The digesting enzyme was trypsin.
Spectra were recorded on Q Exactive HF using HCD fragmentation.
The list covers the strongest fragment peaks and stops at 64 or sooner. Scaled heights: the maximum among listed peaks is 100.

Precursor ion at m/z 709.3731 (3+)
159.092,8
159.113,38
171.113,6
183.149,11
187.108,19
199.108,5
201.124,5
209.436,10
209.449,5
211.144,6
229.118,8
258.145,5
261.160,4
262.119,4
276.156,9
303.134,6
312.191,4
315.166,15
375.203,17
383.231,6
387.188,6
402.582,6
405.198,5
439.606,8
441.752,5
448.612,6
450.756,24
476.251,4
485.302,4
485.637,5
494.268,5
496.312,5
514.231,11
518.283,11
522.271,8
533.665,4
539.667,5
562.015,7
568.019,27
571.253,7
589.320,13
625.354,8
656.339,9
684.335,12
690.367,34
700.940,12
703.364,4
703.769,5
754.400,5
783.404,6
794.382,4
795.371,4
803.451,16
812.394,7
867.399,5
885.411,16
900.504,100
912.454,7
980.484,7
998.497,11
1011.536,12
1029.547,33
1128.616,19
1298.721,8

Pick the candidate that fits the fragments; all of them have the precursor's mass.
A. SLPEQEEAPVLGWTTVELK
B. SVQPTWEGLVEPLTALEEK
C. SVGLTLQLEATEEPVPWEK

Candidate B. The b and y ion matches total 1 for A, 15 for B and 2 for C.

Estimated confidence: 99%
Matched peaks:
159.09: immonium W
159.11: a2
171.11: internal GL
183.15: internal PL-CO
187.11: b2
199.11: internal PT
201.12: internal VE-CO
211.14: internal PL
229.12: internal VE
258.15: y2-H2O
276.16: y2
312.19: internal PLT
315.17: b3
383.23: internal PLTA
387.19: y3-H2O
405.20: y3
441.75: y8-H2O++
450.76: y8++
496.31: internal PLTAL
514.23: internal PTWE
518.28: y4
571.25: internal PTWEG
589.32: y5
625.35: internal PLTALE
684.34: internal PTWEGL
690.37: y6
703.36: prec-H2O+++
803.45: y7
867.40: b8-H2O
885.41: b8
900.50: y8
980.48: b9-H2O
998.50: b9
1011.54: y9-H2O
1029.55: y9
1128.62: y10
1298.72: y12